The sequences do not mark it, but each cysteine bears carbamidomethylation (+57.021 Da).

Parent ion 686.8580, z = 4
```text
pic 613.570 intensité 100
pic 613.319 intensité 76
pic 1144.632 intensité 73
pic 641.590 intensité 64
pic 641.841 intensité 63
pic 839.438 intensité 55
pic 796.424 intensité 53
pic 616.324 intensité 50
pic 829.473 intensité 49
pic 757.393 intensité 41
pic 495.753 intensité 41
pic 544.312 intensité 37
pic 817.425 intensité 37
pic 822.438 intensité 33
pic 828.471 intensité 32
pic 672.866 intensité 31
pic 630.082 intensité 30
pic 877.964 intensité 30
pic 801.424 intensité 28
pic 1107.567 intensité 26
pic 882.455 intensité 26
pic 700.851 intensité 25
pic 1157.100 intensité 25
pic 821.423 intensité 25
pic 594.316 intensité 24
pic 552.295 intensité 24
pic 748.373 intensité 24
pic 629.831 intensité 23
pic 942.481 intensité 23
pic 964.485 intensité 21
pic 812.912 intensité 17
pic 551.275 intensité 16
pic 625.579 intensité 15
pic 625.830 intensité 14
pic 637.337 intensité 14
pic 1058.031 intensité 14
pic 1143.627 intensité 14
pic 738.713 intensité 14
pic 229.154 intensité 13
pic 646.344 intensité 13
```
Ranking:
- VEEPRHIEIQIIADHYGNVVHLY (confidence 99%)
Modified residues: none
Elemental formula: C125H190N34O36
Theoretical neutral mass: 2743.4082 Da
Precursor mass error: -1.9 ppm
Intensity explained: 57%
From protein: Uncharacterized protein (CHLRE_06g258700v5, A0A2K3DMK8)
Position in protein: 143-165
Organism: Chlamydomonas reinhardtii
Neutral mass: 2743.403 Da
Residues whose order the peaks leave open: P4-H6, I12-D14, G17-N18, L22-Y23
Assigned peaks:
```text
pic 613.570 intensité 100 = ?
pic 613.319 intensité 76 = ?
pic 1144.632 intensité 73 = ?
pic 641.590 intensité 64 = ?
pic 641.841 intensité 63 = ?
pic 839.438 intensité 55 = y21^3+
pic 796.424 intensité 53 = y20^3+
pic 616.324 intensité 50 = b10^2+
pic 829.473 intensité 49 = ?
pic 757.393 intensité 41 = y13^2+
pic 495.753 intensité 41 = b8^2+
pic 544.312 intensité 37 = ?
pic 817.425 intensité 37 = b21^3+
pic 822.438 intensité 33 = b14^2+
pic 828.471 intensité 32 = ?
pic 672.866 intensité 31 = b11^2+
pic 630.082 intensité 30 = y21^4+ 13C
pic 877.964 intensité 30 = y15^2+
pic 801.424 intensité 28 = y7
pic 1107.567 intensité 26 = b19^2+
pic 882.455 intensité 26 = y22^3+
pic 700.851 intensité 25 = y12^2+
pic 1157.100 intensité 25 = b20^2+
pic 821.423 intensité 25 = y14^2+
pic 594.316 intensité 24 = b15^3+
pic 552.295 intensité 24 = b9^2+
pic 748.373 intensité 24 = b6
pic 629.831 intensité 23 = y21^4+
pic 942.481 intensité 23 = y16^2+
pic 964.485 intensité 21 = y8
pic 812.912 intensité 17 = y14-NH3^2+
pic 551.275 intensité 16 = y9^2+
pic 625.579 intensité 15 = ?
pic 625.830 intensité 14 = ?
pic 637.337 intensité 14 = ?
pic 1058.031 intensité 14 = b18^2+
pic 1143.627 intensité 14 = ?
pic 738.713 intensité 14 = b19^3+
pic 229.154 intensité 13 = ?
pic 646.344 intensité 13 = ?
```

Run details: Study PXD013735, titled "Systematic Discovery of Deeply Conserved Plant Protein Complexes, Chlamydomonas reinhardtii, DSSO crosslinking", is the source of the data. The sample was prepared from Chlamydomonas reinhardtii. Sample details: run type: fraction series; strain: UTEX 90; material: whole-cell native extract; treatment: DSSO crosslinking (0.5 mM, 1 hour); extract: size exclusion chromatography fraction of native extract; fraction: SEC fraction 19. Digestion: chymotrypsin. Fragmentation by CID; spectra measured on Orbitrap Fusion Lumos.